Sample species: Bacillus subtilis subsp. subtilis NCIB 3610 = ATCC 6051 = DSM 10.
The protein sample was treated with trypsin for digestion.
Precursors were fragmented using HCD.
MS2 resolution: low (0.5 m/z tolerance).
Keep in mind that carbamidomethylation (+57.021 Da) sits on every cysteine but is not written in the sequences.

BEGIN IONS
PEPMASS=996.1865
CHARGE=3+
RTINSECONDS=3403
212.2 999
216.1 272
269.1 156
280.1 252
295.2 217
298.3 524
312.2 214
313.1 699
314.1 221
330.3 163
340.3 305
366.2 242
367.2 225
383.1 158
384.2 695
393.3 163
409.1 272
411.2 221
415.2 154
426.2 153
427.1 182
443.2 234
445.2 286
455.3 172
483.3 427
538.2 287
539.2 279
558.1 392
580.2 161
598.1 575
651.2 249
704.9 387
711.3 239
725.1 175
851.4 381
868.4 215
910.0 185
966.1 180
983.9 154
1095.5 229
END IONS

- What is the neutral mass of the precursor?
  2985.538 Da, found by subtracting 1.00728 from the m/z and multiplying the difference by 3.

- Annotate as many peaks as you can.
  y_3+ at 409.1; y_4+ at 538.2; y_5+ at 651.2; y_7+ at 851.4; y_7++ at 426.2; y_9+ at 1095.5; y_12++ at 704.9; y_16++ at 910.0; b_2+ at 212.2; b_3+ at 313.1; b_4+ at 384.2; b_5+ at 483.3; b_6+ at 598.1; b_7+ at 711.3; b_3-H2O+ at 295.2; b_4-H2O+ at 366.2; b_6-H2O+ at 580.2

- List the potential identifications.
  PNTAVDISEIKPVTLPTDEDSILEYVK
Confidence in the match: almost certain, 99%

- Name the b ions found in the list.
  b2, b3, b4, b5, b6 and b7.

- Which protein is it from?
  Threonine synthase (thrC, P04990), residues 321 to 347.

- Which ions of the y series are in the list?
  y3, y4, y5, y7, y9, y12 and y16.

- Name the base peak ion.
  Peak at m/z 212.2, assigned b_2+: the first 2 residues (PN), charge 1+.